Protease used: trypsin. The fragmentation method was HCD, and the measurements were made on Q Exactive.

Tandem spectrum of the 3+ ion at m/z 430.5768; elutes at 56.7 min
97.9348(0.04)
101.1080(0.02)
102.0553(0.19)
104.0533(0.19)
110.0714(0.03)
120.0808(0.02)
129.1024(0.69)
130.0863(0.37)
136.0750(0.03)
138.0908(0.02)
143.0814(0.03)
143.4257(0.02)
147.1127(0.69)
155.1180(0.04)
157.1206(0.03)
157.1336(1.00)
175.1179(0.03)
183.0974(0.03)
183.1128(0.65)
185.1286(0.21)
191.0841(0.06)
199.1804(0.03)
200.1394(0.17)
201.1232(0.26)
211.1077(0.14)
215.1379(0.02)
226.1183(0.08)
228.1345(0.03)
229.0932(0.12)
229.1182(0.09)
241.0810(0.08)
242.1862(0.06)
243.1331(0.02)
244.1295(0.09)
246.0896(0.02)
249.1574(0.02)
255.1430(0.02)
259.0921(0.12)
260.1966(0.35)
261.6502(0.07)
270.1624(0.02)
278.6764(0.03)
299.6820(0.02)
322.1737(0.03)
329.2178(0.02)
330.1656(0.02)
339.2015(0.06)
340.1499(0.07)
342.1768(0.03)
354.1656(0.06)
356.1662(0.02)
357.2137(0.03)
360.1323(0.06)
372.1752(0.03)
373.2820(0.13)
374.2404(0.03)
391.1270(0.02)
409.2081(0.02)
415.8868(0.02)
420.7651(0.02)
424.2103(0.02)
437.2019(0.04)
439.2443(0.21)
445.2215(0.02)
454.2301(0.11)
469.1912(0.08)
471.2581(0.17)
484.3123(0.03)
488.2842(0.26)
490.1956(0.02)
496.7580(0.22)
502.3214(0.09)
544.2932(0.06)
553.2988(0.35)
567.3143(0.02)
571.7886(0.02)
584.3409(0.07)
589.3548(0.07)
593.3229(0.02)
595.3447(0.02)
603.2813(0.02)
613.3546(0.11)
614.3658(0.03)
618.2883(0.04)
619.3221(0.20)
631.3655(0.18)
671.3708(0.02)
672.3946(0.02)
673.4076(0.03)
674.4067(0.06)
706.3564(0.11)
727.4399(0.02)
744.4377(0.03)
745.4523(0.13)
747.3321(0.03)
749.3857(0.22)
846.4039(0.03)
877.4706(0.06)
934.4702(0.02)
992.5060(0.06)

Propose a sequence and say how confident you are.
#1 AILDKC(cam)TEVLK 99%

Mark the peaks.
imm K 101.11 | imm E 102.06 | y1-H2O 129.10 | y1-NH3 130.09 | y1 147.11 | a2 157.13 | b2 185.13 | y2-H2O 242.19 | y2 260.20 | int TEV 330.17 | b6-H2O^2 342.18 | int LDK 357.21 | int C(cam)TE 391.13 | y7^2 439.24 | int C(cam)TEV 490.20 | y8^2 496.76 | y9-H2O^2 544.29 | y9^2 553.30 | y5 589.35 | y6 749.39 | y8 992.51

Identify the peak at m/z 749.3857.
The ion observed at m/z 749.3857 is y6. It represents the last 6 residues (CTEVLK), charge 1+.

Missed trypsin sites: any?
Yes, 1: after K5.

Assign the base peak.
m/z 157.1336, ion a2, the first 2 residues (AI), charge 1+, minus CO.